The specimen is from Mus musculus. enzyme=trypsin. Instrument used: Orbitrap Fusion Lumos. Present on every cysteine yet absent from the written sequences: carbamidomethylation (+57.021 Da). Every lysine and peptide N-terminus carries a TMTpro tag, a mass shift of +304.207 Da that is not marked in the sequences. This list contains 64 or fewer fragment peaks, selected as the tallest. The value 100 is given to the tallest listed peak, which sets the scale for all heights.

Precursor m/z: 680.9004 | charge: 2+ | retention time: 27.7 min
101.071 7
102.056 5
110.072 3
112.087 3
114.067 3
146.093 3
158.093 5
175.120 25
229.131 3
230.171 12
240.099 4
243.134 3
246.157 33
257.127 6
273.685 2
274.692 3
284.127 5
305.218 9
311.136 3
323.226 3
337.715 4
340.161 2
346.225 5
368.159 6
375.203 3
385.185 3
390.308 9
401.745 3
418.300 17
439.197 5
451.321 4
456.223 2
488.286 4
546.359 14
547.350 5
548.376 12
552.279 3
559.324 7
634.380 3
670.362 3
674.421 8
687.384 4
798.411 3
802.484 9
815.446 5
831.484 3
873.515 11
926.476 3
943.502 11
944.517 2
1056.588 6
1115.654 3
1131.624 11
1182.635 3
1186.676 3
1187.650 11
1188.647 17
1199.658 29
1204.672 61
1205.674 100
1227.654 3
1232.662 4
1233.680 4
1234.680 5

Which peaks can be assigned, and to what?
immonium Q = 101.071; immonium E = 102.056; immonium R-17 = 112.087; y1-17 = 158.093; y1 = 175.120; y2-17 = 229.131; y2 = 246.157; whole tag = 305.218; y3 = 375.203; int. QQQ = 385.185; a1 = 390.308; b1 = 418.300; int. QQQA = 456.223; y4 = 488.286; b2 = 546.359; y5 = 559.324; y6-17 = 670.362; b3 = 674.421; y6 = 687.384; y7-17 = 798.411; b4 = 802.484; y7 = 815.446; b5 = 873.515; y8-17 = 926.476; y8 = 943.502; b7 = 1115.654; b8 = 1186.676

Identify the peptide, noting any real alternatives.
LQQQALEAR [99%]

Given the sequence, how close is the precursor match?
The m/z should be 680.8970 in theory, so the error is +5.0 ppm.

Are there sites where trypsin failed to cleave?
Missed sites: 0.

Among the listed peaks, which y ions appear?
y1, y2, y3, y4, y5, y6, y7 and y8.